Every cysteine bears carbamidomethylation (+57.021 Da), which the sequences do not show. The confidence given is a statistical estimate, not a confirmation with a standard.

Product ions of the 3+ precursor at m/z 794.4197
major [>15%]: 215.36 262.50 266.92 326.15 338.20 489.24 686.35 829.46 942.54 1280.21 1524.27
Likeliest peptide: [Gln->pyro-Glu]-QLLANYESVPNNIIGAIVEANR (uncertain, 60%)
Measured neutral mass: 2380.237 Da
Marked peaks:
326.15 int PNN
942.54 y9
829.46 y8
686.35 b6
489.24 y4

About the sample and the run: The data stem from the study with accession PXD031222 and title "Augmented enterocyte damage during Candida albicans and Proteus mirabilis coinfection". The study's record names Candida albicans and Proteus mirabilis HI4320. Sample conditions: strain: HI4320; medium: KBM cell culture medium; treatment: none (unconditioned medium); time: 5 h. Proteins were subjected to digestion with trypsin. Acquisition instrument: Q Exactive HF.